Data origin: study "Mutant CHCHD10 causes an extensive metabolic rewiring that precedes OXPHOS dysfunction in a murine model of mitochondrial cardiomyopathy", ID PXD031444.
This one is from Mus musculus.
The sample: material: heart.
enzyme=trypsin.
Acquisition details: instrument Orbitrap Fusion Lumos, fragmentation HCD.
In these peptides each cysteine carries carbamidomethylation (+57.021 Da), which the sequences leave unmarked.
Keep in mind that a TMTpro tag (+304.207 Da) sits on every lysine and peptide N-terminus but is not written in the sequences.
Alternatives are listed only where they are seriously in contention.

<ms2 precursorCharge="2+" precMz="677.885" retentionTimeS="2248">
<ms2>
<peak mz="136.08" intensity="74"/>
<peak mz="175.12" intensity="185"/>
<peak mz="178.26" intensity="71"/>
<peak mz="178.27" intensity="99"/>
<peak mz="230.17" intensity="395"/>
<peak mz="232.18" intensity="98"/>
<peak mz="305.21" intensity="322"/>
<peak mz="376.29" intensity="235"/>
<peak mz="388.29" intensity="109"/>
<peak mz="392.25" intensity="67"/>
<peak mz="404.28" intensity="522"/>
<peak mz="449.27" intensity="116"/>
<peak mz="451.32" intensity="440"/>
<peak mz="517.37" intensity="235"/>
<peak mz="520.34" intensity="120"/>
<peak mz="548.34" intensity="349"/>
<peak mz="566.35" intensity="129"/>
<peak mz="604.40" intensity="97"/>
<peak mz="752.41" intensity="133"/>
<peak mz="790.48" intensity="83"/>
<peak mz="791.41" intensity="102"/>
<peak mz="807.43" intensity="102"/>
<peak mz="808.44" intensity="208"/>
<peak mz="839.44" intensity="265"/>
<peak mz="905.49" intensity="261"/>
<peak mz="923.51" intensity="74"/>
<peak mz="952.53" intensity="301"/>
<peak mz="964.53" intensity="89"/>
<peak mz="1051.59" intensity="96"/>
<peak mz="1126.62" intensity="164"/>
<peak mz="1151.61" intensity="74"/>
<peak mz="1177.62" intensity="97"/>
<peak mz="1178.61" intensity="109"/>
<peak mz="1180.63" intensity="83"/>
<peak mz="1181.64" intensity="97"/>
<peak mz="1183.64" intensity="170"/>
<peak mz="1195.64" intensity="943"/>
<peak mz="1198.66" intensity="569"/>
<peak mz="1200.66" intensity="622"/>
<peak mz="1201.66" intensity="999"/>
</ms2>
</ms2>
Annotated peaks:
m/z 548.34: b3
m/z 305.21: tag ion
m/z 175.12: y1
m/z 520.34: a3
m/z 449.27: b2
m/z 807.43: y7
m/z 136.08: Y immonium
m/z 392.25: b1
Call: SGVPLTTGYR
Confidence: 90%
PTMs: only the fixed ones
Calculated monoisotopic mass: 1353.7577 Da
Matched intensity: 14%
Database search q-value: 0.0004
From protein: Titin (Ttn, A2ASS6)
Residues: 1120-1129
Species: Mus musculus
Measured neutral mass: 1353.755 Da
Residues whose order the peaks leave open: P4-Y9
Further peaks fit a co-eluting peptide: VLSGEDK [z=2] - y1 451.32, b2 517.37, y2 566.35, b3 604.40, y4 752.41, y5 839.44, b6 905.49, y6 952.53